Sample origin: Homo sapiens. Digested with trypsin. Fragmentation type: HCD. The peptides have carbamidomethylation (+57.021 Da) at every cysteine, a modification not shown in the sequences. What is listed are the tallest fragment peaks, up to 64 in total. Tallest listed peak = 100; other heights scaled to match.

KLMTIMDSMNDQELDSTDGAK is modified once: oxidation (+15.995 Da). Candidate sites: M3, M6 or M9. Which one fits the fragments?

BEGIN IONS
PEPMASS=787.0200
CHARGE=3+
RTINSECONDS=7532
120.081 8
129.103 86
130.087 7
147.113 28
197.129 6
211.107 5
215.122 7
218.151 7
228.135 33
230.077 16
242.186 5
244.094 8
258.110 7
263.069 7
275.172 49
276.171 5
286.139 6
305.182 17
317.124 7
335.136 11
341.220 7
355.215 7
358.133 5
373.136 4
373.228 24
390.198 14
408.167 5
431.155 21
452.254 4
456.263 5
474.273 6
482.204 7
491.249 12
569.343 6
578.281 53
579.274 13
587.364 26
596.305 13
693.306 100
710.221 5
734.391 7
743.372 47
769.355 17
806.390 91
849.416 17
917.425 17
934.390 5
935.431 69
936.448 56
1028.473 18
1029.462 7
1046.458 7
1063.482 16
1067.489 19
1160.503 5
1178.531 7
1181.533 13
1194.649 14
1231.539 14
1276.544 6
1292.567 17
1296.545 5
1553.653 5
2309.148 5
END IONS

The modification sits at M6, so the peptide is KLMTIM[Oxidation]DSMNDQELDSTDGAK. The fragment evidence, b3 at 373.228, b4 at 474.273 and b5 at 587.364, agrees with M6 but not with M3. M6 accounts for b6 at 734.391, b7 at 849.416 and b8 at 936.448, which M9 cannot do.

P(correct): 99%
Fragment assignments: 147.113 -> y1, 218.151 -> y2, 275.172 -> y3, 390.198 -> y4, 491.249 -> y5, 578.281 -> y6, 693.306 -> y7, 806.390 -> y8, 935.431 -> y9, 1063.482 -> y10, 1178.531 -> y11, 1292.567 -> y12, 242.186 -> b2, 373.228 -> b3, 474.273 -> b4, 587.364 -> b5, 734.391 -> b6, 849.416 -> b7, 936.448 -> b8, 1067.489 -> b9, 1181.533 -> b10, 1296.545 -> b11, 1553.653 -> b13, 129.103 -> y1-H2O, 130.087 -> y1-NH3, 917.425 -> y9-H2O, 1046.458 -> y10-NH3, 1160.503 -> y11-H2O, 934.390 -> y17-H2O^2, 355.215 -> b3-H2O, 456.263 -> b4-H2O, 569.343 -> b5-H2O, 230.077 -> internal ND, 244.094 -> internal DQ, 258.110 -> internal QE, 263.069 -> internal M[Oxidation]D, 358.133 -> internal NDQ, 373.136 -> internal DQE